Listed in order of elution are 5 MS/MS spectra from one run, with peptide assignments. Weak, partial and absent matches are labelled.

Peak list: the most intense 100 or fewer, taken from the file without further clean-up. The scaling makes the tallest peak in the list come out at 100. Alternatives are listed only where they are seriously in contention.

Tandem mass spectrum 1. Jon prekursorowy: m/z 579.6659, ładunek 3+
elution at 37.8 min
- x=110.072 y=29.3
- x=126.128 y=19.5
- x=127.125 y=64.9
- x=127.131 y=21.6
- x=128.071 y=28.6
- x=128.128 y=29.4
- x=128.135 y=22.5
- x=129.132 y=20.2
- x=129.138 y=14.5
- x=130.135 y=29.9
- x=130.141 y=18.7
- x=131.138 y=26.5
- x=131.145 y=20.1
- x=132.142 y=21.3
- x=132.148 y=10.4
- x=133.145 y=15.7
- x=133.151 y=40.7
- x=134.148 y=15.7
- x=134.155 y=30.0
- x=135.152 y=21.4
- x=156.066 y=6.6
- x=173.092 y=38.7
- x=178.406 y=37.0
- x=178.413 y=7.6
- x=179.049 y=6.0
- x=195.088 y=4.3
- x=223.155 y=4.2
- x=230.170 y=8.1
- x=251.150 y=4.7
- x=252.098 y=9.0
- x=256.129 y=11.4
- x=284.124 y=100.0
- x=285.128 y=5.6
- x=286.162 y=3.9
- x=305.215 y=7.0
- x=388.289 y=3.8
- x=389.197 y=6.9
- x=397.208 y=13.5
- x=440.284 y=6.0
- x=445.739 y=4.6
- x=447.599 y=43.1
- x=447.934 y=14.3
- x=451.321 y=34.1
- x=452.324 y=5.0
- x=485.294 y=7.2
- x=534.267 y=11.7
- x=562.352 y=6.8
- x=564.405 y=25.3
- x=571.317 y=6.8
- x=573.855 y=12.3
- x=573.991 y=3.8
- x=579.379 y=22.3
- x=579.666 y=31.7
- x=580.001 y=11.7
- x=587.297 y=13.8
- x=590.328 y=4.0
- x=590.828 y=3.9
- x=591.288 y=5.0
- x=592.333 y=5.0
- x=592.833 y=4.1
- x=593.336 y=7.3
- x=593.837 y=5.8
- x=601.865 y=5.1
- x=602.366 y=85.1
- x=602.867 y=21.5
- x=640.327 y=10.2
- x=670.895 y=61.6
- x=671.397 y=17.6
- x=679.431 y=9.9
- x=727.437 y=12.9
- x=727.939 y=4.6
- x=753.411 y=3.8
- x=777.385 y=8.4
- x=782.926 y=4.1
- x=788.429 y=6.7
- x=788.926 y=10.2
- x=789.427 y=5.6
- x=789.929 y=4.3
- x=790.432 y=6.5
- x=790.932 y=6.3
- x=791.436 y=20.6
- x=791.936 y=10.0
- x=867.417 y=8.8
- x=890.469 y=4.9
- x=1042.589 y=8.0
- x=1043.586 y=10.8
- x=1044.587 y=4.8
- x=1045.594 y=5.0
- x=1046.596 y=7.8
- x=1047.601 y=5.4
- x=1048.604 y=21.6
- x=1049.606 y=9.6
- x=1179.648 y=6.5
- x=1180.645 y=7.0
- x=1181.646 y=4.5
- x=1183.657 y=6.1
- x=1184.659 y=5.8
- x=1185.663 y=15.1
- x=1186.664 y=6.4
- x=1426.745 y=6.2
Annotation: none
Possible identities: unassigned

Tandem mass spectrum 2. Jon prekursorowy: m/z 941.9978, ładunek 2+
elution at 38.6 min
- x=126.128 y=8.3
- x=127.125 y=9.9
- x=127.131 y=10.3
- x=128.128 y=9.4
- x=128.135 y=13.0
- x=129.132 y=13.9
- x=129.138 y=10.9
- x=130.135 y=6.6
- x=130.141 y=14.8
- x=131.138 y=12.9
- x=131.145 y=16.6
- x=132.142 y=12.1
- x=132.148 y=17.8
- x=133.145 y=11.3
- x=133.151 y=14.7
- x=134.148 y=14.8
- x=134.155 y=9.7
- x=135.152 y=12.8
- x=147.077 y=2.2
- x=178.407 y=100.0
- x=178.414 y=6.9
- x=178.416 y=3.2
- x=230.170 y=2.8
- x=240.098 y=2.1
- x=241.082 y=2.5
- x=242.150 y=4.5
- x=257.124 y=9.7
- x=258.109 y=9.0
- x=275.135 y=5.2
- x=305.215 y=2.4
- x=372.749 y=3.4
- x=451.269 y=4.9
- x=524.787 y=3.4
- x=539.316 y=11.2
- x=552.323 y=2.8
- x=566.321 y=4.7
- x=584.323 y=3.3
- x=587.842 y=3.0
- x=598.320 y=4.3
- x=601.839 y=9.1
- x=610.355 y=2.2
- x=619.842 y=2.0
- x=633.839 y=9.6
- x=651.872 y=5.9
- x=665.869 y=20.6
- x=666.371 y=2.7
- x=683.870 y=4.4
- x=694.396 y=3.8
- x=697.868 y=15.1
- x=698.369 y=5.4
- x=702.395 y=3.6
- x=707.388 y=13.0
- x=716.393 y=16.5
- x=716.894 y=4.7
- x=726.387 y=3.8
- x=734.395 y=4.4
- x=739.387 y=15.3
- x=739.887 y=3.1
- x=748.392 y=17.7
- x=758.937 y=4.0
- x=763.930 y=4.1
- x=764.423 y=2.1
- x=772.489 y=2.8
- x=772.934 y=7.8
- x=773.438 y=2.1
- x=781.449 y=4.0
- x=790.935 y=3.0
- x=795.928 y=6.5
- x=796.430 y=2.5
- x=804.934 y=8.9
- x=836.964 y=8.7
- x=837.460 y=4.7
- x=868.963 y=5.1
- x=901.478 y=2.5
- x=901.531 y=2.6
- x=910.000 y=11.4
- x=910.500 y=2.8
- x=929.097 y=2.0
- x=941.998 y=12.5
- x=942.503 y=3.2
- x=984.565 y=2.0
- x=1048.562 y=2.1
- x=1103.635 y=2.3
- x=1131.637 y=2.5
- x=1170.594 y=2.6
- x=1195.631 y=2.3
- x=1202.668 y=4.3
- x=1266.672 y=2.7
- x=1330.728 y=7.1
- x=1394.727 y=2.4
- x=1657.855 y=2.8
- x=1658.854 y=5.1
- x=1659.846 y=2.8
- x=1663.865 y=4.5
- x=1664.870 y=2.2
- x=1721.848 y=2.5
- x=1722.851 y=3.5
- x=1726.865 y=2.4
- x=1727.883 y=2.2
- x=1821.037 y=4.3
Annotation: none
Possible identities: no peptide assigned

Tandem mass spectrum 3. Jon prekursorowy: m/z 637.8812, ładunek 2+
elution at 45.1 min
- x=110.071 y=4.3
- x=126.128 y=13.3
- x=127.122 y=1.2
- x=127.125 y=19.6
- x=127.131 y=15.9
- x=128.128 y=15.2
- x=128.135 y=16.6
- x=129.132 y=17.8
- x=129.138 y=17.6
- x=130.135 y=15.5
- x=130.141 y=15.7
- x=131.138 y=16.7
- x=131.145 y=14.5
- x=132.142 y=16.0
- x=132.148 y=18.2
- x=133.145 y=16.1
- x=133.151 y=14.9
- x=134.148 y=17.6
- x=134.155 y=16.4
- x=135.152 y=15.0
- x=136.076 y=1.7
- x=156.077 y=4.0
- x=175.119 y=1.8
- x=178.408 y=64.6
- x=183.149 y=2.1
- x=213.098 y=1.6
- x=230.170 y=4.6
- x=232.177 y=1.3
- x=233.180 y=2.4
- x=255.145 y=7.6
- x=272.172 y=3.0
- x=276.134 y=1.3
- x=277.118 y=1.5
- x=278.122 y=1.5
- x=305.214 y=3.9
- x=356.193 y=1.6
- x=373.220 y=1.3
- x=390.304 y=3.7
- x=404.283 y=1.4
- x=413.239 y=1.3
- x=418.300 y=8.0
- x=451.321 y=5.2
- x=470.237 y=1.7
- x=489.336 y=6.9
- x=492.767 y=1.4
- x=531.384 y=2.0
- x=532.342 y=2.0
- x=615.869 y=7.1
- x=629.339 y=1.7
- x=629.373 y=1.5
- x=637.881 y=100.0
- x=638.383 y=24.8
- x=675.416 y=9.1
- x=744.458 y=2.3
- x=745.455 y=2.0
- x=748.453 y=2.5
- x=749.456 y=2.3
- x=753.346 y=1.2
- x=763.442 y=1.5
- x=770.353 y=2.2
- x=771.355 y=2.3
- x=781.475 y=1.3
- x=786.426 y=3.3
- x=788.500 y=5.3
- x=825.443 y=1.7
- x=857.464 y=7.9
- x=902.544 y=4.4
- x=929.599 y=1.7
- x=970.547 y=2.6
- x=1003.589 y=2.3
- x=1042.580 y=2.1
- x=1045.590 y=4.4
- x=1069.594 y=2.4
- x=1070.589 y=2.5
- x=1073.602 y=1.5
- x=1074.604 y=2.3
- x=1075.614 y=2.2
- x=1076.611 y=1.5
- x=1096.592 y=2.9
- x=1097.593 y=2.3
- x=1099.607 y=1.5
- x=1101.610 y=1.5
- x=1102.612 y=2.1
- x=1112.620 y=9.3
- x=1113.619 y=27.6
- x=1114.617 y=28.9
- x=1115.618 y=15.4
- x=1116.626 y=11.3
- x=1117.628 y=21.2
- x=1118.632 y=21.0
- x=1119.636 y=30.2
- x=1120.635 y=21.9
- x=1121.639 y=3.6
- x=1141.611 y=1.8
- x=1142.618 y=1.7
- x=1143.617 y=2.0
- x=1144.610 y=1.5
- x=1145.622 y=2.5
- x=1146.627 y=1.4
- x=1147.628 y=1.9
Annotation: none
Possible identities: no reliable match

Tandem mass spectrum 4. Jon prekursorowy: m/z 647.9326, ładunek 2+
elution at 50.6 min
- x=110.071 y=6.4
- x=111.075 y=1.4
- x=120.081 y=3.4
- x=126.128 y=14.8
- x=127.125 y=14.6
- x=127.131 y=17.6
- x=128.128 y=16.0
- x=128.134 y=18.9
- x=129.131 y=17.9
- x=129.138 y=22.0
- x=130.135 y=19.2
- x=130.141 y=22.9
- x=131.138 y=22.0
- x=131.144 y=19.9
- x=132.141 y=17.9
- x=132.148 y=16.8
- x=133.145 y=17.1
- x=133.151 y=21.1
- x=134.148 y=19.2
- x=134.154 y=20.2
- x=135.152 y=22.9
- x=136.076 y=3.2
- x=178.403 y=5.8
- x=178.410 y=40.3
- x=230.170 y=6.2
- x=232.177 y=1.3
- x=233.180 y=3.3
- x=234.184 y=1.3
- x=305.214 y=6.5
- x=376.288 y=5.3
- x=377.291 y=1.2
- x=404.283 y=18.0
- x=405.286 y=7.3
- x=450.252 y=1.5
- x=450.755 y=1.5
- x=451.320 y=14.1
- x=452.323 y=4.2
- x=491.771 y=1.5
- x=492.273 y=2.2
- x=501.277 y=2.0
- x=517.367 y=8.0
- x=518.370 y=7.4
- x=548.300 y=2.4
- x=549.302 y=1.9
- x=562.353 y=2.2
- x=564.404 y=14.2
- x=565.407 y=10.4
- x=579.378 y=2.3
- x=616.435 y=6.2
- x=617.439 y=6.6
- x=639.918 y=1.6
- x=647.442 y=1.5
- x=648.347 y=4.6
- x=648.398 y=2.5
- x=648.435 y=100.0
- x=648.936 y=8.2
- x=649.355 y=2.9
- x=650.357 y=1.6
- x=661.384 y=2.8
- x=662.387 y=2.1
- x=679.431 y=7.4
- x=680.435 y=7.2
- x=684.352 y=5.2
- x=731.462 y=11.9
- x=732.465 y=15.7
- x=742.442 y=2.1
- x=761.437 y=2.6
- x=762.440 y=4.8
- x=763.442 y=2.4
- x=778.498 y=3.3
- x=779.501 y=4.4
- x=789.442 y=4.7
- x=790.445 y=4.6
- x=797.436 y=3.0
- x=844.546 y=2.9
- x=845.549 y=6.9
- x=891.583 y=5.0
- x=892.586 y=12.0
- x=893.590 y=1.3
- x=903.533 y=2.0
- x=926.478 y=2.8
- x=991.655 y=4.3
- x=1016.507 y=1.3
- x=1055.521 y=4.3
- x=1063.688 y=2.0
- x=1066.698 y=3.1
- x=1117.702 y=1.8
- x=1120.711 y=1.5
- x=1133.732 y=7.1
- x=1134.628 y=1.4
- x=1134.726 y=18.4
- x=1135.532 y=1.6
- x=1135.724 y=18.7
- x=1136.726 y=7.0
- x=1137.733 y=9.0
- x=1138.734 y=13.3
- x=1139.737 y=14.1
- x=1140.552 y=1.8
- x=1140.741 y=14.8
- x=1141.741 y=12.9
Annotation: none
Possible identities: none found
Some peaks fit a peptide that may have been co-isolated: (+304.21)-YSEIEEFYQK(+304.21), charge 3, m/z 648.68; its peaks: y1 451.320, y2 579.378, b3 684.352, y3 742.442, b4 797.436, b5 926.478, b6 1055.521

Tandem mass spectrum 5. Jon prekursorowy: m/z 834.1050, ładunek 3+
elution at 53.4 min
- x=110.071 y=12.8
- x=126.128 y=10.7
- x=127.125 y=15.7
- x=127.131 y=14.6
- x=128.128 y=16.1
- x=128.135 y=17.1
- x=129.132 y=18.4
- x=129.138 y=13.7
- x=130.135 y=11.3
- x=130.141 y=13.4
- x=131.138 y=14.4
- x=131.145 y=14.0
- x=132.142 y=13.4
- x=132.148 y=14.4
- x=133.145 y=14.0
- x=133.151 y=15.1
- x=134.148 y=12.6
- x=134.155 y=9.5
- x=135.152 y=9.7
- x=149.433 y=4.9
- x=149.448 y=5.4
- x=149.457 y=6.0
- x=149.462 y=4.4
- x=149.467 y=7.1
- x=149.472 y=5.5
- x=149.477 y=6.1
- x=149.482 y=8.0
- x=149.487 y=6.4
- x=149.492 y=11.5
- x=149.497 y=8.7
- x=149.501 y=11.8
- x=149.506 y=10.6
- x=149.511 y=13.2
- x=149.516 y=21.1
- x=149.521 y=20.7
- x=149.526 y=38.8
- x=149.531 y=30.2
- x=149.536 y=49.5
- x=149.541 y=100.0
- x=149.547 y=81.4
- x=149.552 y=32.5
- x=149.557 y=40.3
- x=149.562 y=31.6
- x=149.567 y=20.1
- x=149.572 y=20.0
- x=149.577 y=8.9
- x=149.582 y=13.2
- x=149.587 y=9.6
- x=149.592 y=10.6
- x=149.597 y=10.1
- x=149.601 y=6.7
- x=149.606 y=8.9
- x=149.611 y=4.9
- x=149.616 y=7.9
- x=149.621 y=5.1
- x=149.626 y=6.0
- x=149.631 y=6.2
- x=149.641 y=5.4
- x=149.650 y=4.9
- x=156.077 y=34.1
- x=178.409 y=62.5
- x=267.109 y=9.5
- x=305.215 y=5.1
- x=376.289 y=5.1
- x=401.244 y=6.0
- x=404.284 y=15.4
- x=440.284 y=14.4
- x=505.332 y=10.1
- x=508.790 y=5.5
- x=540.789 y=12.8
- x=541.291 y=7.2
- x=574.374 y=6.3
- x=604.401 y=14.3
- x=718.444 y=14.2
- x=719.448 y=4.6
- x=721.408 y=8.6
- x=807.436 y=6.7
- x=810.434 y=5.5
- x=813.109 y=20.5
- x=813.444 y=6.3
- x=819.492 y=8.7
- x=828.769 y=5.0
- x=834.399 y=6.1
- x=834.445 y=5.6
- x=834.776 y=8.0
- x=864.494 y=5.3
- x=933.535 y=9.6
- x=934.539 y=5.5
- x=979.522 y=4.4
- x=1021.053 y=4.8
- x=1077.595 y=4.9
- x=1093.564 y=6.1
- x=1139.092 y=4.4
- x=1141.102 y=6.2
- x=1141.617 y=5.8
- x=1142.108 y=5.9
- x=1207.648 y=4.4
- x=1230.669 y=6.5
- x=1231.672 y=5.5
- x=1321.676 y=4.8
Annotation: none
Possible identities: not identified

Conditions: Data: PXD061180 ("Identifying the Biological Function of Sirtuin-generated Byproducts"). Sample: Homo sapiens. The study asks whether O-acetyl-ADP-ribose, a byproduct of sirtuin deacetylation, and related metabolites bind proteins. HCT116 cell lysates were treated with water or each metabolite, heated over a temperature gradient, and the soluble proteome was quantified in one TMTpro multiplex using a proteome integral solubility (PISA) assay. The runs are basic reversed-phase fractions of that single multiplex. Conditions of this sample: strain: HCT116; material: cell lysate; extract: soluble fraction after 48-58 °C heat gradient; multiplexed treatments: water control, O-acetyl-ADP-ribose, ADP-ribose, nicotinamide, NAD, AMP (1 mM each). enzyme=trypsin. Acquisition: HCD on Orbitrap Fusion Lumos.